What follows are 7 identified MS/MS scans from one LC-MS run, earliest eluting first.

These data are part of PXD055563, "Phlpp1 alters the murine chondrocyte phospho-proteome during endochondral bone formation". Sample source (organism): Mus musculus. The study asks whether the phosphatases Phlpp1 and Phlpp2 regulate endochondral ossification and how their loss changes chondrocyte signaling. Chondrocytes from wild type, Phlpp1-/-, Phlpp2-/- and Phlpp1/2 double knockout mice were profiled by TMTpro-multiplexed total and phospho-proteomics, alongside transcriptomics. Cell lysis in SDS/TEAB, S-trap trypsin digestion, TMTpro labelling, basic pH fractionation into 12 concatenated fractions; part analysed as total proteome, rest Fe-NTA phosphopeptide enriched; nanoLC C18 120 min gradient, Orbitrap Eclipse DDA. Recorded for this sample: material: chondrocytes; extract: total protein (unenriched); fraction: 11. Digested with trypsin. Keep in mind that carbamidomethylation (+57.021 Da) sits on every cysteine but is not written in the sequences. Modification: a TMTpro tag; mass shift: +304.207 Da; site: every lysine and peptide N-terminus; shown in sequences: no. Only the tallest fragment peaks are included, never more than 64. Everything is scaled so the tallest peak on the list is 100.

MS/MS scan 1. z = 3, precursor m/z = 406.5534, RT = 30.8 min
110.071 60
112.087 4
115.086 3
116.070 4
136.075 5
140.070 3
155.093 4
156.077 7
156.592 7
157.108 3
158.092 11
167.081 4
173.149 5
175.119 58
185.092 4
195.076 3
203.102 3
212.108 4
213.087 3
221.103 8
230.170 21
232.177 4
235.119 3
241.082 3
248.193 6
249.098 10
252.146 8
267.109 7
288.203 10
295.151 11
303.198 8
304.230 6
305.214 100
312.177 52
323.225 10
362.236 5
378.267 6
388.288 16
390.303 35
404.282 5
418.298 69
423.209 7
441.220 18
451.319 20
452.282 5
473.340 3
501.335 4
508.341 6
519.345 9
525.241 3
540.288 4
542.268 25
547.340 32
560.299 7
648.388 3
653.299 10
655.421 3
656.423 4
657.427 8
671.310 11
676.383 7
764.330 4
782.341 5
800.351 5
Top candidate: LEETEHR
Chance of being right: 99%
Intensity explained: 71%
Source protein: Probable ATP-dependent RNA helicase DDX10 (Ddx10, Q80Y44)
Fragment annotation:
175.12	y1
312.18	y2
156.59	y2²⁺
441.22	y3
542.27	y4
671.31	y5
800.35	y6
418.30	b1
547.34	b2
676.38	b3
157.11	y1-H2O
158.09	y1-NH3
295.15	y2-NH3
423.21	y3-H2O
212.11	y3-H2O²⁺
525.24	y4-NH3
653.30	y5-H2O
782.34	y6-H2O
390.30	a1
519.35	a2
648.39	a3
249.10	int(EH-H2O)
267.11	int(EH)
110.07	Imm-H
112.09	Imm-R-NH3
305.21	whole tag

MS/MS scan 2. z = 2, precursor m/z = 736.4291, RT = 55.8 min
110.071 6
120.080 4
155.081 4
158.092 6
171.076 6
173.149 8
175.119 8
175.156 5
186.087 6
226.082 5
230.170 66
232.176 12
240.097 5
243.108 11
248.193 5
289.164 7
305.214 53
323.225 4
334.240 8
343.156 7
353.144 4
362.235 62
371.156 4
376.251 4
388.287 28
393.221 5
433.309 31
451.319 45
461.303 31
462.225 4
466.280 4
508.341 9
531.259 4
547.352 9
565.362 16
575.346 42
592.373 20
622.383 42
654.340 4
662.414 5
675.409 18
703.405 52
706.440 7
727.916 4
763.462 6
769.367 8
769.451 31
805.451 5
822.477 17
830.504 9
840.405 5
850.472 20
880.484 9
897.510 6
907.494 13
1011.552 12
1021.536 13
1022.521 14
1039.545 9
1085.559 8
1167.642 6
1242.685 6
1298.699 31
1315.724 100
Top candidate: GVNQFGNK
Chance of being right: 99%
Intensity explained: 54%
Source protein: Cleavage and polyadenylation specificity factor subunit 5 (Nudt21, Q9CQF3)
Fragment annotation:
451.32	y1
565.36	y2
622.38	y3
769.45	y4
897.51	y5
1011.55	y6
362.24	b1
461.30	b2
575.35	b3
703.41	b4
850.47	b5
907.49	b6
1021.54	b7
880.48	y5-NH3
334.24	a1
433.31	a2
547.35	a3
675.41	a4
822.48	a5
727.92	p-NH3²⁺
243.11	int(NQ)
120.08	Imm-F
305.21	whole tag

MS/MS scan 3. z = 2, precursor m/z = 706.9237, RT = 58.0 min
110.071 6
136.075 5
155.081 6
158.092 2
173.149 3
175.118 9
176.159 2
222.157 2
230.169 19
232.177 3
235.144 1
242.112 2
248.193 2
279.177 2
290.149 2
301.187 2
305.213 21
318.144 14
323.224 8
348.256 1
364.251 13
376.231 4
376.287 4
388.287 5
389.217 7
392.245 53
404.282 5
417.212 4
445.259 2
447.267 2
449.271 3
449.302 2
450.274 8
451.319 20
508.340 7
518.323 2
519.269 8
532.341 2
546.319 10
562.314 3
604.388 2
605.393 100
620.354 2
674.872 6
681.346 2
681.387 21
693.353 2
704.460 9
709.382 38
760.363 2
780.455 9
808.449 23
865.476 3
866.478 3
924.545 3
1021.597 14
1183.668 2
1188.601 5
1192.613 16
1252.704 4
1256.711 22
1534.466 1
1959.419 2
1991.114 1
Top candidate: SPGYVPGK
Chance of being right: 99%
Intensity explained: 66%
Source protein: Cell surface hyaluronidase (Cemip2, Q5FWI3)
Fragment annotation:
451.32	y1
508.34	y2
605.39	y3
704.46	y4
924.55	y6
1021.60	y7
392.25	b1
546.32	b3
709.38	b4
808.45	b5
364.25	a1
518.32	a3
681.39	a4
780.46	a5
155.08	int(PG)
318.14	int(PGY)
417.21	int(PGYV)
136.08	Imm-Y
305.21	whole tag

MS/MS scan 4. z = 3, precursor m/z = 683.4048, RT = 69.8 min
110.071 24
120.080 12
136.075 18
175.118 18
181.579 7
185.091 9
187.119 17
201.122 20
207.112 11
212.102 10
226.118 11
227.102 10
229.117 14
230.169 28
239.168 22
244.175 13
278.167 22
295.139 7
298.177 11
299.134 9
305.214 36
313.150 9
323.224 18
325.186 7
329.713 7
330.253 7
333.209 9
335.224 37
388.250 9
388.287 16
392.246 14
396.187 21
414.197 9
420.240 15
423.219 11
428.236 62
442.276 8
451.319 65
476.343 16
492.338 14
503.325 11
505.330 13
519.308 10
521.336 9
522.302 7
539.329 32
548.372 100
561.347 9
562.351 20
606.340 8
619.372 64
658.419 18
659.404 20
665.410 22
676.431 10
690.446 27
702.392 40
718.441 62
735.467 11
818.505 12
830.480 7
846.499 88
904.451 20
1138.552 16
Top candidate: SLGGVQPSQTIQPK
Chance of being right: 99%
Intensity explained: 44%
Source protein: Cyclin-dependent kinase 13 (Cdk13, Q69ZA1)
Fragment annotation:
451.32	y1
548.37	y2
676.43	y3
392.25	b1
505.33	b2
562.35	b3
619.37	b4
718.44	b5
846.50	b6
658.42	y3-H2O
659.40	y3-NH3
690.45	a5
818.51	a6
295.14	int(QPS-H2O)
313.15	int(QPS)
325.19	int(VQP)
414.20	int(PSQT)
305.21	whole tag

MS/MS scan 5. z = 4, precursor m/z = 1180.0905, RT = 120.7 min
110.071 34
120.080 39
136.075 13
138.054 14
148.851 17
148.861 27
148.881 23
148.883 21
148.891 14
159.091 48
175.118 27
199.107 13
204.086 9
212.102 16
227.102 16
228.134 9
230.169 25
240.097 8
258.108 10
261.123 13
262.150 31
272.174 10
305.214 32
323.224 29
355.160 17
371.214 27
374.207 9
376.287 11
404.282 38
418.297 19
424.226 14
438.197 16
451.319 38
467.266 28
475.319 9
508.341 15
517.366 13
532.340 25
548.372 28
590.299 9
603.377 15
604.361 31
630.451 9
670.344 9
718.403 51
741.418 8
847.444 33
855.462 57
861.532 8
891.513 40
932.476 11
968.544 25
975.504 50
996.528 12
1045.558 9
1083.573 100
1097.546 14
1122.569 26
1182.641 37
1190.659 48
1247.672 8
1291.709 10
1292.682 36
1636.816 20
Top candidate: VQADEQFGIWLDSSSPEQTVPYLWSEETPTTPIGQAIHR
Chance of being right: 90%
Intensity explained: 42%
Source protein: Cytoplasmic dynein 1 heavy chain 1 (Dync1h1, Q9JHU4)
Fragment annotation:
175.12	y1
891.51	y8
1190.66	y11
1291.71	y12
1636.82	y15
404.28	b1
532.34	b2
603.38	b3
718.40	b4
847.44	b5
975.50	b6
1122.57	b7
1292.68	b9
376.29	a1
355.16	int(PEQ)
374.21	int(PYL)
110.07	Imm-H
120.08	Imm-F
136.08	Imm-Y
159.09	Imm-W
305.21	whole tag

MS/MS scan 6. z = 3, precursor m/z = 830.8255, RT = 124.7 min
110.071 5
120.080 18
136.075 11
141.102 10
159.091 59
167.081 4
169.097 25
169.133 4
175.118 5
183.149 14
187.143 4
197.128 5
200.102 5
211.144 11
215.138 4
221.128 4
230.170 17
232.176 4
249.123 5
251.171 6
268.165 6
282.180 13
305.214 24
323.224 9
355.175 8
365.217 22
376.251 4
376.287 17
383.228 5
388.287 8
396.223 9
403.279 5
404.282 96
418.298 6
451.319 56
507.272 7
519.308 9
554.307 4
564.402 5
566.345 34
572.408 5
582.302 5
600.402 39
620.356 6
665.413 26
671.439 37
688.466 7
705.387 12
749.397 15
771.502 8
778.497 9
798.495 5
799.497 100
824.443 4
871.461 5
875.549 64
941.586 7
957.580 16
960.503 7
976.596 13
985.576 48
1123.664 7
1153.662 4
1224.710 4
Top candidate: VPVAQWPALTFTPLVDK
Chance of being right: 99%
Intensity explained: 81%
Source protein: Lysine-specific demethylase 3B (Kdm3b, Q6ZPY7)
Fragment annotation:
451.32	y1
566.35	y2
665.41	y3
778.50	y4
875.55	y5
976.60	y6
1123.66	y7
1224.71	y8
404.28	b1
600.40	b3
671.44	b4
799.50	b5
985.58	b6
1153.66	b8
376.29	a1
572.41	a3
771.50	a5
957.58	a6
141.10	int(PA-CO)
169.10	int(PA)
169.13	int(PV-CO)
183.15	int(PL-CO)
187.14	int(LT-CO)
197.13	int(PV)
200.10	int(AQ)
211.14	int(PL)
215.14	int(LT)
221.13	int(TF-CO)
249.12	int(TF)
268.17	int(PVA)
282.18	int(PAL)
355.18	int(WPA)
383.23	int(PALT)
396.22	int(PVAQ)
582.30	int(PVAQW)
120.08	Imm-F
159.09	Imm-W
305.21	whole tag

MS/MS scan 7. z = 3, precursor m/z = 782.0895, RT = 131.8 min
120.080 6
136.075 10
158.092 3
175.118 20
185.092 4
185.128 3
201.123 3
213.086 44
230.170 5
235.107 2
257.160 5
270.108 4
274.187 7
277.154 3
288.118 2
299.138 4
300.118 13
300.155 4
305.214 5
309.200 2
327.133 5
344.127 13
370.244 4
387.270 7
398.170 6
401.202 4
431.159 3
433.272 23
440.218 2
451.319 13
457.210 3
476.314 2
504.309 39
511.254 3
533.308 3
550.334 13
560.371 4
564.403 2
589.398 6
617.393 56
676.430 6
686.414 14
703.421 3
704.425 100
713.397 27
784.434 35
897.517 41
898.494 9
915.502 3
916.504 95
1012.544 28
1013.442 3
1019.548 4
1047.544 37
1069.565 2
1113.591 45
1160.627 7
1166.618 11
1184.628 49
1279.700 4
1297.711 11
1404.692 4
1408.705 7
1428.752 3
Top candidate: QALSPDMLATDLAYYLVR
Chance of being right: 99%
Intensity explained: 94%
Source protein: Argininosuccinate lyase (Asl, Q91YI0)
Fragment annotation:
175.12	y1
274.19	y2
387.27	y3
550.33	y4
713.40	y5
784.43	y6
897.52	y7
1012.54	y8
1113.59	y9
1184.63	y10
1297.71	y11
1428.75	y12
433.27	b1
504.31	b2
617.39	b3
704.43	b4
916.50	b6
1047.54	b7
1160.63	b8
158.09	y1-NH3
257.16	y2-NH3
370.24	y3-NH3
533.31	y4-NH3
1166.62	y10-H2O
1279.70	y11-H2O
686.41	b4-H2O
898.49	b6-H2O
476.31	a2
589.40	a3
676.43	a4
1019.55	a7
185.09	int(SP)
185.13	int(AL)
201.12	int(LS)
213.09	int(PD)
235.11	int(AY)
270.11	int(ATD-H2O)
277.15	int(YL)
288.12	int(ATD)
299.14	int(YY-CO)
300.12	int(SPD)
300.16	int(DLA)
327.13	int(YY)
344.13	int(PDM)
398.17	int(AYY)
401.20	int(LATD)
431.16	int(SPDM)
440.22	int(YYL)
457.21	int(PDML)
511.25	int(LAYY)
136.08	Imm-Y
305.21	whole tag